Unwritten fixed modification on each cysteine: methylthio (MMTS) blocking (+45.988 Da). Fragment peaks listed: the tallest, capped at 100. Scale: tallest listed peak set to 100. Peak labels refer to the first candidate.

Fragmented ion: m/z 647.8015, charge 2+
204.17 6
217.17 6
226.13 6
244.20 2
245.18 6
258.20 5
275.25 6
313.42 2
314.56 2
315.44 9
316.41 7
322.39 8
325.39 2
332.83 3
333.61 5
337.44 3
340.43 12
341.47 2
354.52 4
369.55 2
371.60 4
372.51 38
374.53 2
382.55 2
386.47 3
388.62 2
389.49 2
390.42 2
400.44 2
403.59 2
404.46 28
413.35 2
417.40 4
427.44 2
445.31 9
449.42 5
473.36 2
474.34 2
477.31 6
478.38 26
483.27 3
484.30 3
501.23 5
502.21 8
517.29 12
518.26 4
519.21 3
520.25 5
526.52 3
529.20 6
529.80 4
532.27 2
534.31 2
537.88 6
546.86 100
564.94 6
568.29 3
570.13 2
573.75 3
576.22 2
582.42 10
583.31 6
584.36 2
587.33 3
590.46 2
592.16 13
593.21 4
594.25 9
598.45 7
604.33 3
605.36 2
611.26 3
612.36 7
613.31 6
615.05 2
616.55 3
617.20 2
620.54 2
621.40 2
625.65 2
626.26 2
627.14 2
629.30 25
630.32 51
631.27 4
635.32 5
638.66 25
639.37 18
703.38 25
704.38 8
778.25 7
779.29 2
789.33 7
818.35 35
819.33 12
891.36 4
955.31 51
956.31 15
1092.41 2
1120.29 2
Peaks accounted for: 546.86 y10^2, 955.31 y9, 818.35 y8, 478.38 y9^2, 629.30 y6-NH3, 703.38 y7, 638.66 prec-H2O^2, 956.31 y9+i, 592.16 b5, 517.29 y5, 819.33 y8+i, 582.42 y11^2, 704.38 y7+i, 778.25 b7, 477.31 b4, 593.21 b5+i, 518.26 y5+i, 891.36 b8, 779.29 b7+i
Call: MAHHDGEIGTAR (prob. 99%)
Chemical formula: C52H83N19O18S
Mass error: +0.0 ppm
Residues the ladder does not order: G6-E7, G9-R12

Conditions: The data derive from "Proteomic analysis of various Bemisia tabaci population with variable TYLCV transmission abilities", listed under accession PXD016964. The biological source of the sample is Bemisia tabaci. The sample: material: whole adult insects; medium: cotton seedlings. Protease: trypsin. Recorded on LTQ Orbitrap Velos. Expect fragment mass errors of up to 0.5 m/z.